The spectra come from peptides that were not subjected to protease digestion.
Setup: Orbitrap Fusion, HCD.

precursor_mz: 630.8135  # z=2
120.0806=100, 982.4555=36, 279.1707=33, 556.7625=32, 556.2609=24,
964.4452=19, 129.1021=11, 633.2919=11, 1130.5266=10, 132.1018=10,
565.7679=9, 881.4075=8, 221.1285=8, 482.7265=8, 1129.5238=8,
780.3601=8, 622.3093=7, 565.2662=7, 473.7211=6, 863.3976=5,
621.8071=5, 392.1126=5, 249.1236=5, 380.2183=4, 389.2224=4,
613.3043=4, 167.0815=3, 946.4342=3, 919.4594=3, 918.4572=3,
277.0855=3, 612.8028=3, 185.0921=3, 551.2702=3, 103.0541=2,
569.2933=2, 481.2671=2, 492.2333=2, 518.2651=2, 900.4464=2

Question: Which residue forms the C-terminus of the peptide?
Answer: L/I = leucine or isoleucine.

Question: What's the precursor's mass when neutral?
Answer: First m/z − 1.00728, then × 2: 1259.612 Da.

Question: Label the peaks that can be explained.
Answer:
132.1018	y1 +L
279.1707	y2 +F
380.2183	y3 +T
481.2671	y4 +T
389.2224	b3 +KIM[+15.9949]
518.2651	b4 +E
633.2919	b5 +D
780.3601	b6 +F
881.4075	b7 +T
982.4555	b8 +T
1129.5238	b9 +F
565.2662	b9^2
569.2933	b5-64
863.3976	b7-18
918.4572	b8-64
964.4452	b8-18
482.7265	b8-18^2
556.2609	b9-18^2
621.8071	precursor-18^2
221.1285	int. FT-28
249.1236	int. FT
277.0855	int. M[+15.9949]E
392.1126	int. M[+15.9949]ED
120.0806	Imm-F
556.7625	b9-18^2 M+1
565.7679	b9^2 M+1
622.3093	precursor-18^2 M+1
919.4594	b8-64 M+1
1130.5266	b9 M+1

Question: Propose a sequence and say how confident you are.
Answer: KIM[+15.9949]EDFTTFL [0.99]

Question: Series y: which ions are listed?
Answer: y1, y2, y3 and y4.

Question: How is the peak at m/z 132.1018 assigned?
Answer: The peak at m/z 132.1018 belongs to y1, i.e. the last residue (L), charge 1+.

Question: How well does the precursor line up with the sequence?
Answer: +1.3 ppm, based on a calculated m/z of 630.8127.

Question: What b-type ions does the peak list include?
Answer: b3, b4, b5, b6, b7, b8 and b9.